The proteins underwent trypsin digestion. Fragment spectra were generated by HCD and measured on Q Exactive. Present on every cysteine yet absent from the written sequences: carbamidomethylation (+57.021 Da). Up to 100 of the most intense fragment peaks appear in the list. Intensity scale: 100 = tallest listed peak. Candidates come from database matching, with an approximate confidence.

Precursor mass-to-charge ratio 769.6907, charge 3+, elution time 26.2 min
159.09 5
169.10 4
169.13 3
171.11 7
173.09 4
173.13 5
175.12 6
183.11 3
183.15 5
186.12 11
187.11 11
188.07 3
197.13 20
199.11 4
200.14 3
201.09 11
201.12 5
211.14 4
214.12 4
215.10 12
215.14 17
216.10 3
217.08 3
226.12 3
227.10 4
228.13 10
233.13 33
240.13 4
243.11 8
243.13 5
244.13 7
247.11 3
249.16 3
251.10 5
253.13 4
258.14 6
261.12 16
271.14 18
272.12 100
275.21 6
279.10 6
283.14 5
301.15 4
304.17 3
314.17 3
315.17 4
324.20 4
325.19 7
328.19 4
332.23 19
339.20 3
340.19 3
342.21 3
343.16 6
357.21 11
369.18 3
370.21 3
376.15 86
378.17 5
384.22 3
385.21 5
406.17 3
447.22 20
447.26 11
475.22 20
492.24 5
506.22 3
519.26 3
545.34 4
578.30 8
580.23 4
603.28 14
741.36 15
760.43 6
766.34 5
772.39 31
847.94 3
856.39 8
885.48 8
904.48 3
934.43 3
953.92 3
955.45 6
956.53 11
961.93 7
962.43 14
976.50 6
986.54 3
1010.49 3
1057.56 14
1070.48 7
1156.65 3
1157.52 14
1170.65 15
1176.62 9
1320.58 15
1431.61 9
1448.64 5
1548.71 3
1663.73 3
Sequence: AAEIPYDVQYSDVDYMDGKK
ID confidence: 99%
Calculated monoisotopic mass: 2306.0413 Da
Intensity explained: 46%
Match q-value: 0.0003
Neutral mass: 2306.050 Da
Order not fixed by the main ion series: A1-E3, P5-V8
Fragment annotation: 244.13 = a3, 272.12 = b3, 275.21 = y2, 301.15 = int DGK, 314.17 = int AEI, 332.23 = y3, 340.19 = int EIP, 343.16 = int DVQ, 357.21 = a4, 376.15 = int PYD, 378.17 = int YDV, 385.21 = b4, 447.26 = y4, 475.22 = int PYDV, 506.22 = int YDVQ, 578.30 = y5, 603.28 = int PYDVQ, 741.36 = y6, 766.34 = int PYDVQY, 856.39 = y7, 955.45 = y8, 961.93 = y16^2, 962.43 = y16^2 13C, 1070.48 = y9, 1157.52 = y10, 1320.58 = y11, 1431.61 = y12-17, 1448.64 = y12
Probable co-eluting peptide: VNGVLTALPVSEAGGR [z=2] - 175.12 = y1, 214.12 = b2, 271.14 = b3, 370.21 = b4, 772.39 = y8, 885.48 = y9, 1057.56 = y11, 1170.65 = y12